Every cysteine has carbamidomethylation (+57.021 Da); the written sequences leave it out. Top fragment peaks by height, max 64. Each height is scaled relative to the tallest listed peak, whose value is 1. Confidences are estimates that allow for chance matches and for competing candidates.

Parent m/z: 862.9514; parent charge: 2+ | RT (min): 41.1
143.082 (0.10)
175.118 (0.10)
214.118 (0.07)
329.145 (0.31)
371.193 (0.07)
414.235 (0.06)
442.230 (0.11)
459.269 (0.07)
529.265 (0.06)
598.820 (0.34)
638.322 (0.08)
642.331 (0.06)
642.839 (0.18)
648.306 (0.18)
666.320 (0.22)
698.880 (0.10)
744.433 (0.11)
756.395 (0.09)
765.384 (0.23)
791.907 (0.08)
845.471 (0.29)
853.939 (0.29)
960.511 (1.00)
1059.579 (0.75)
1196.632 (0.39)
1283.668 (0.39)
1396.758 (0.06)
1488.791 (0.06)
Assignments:
y9 960.511
y10 1059.579
y12 1283.668
y11 1196.632
y11++ 598.820
b4 329.145
y8 845.471
prec-H2O++ 853.939
b8 765.384
b7 666.320
b7-H2O 648.306
b5 442.230
y7 744.433
y1 175.118
y13++ 698.880
b2 143.082
y14++ 756.395
a7 638.322
y15++ 791.907
AADL internal 371.193
b3 214.118
y4 459.269
y8-H2O++ 414.235
y13 1396.758
y12++ 642.331
b6 529.265
Possible peptides:
1. AAADLSHVDTTLANGLR (0.99)
PTMs: none
Monoisotopic mass: 1723.8853 Da
Bonds covered: 11 of 16
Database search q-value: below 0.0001
Protein: Peptidase M16 (RAM_05845, A0A9R0NSA7)
Species: Amycolatopsis mediterranei
Order not fixed by the main ion series: T11-A13, N14-L16

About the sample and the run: This one is from Amycolatopsis mediterranei S699. The sample: material: cells. Protein digestion was performed with trypsin. Measured on Q Exactive.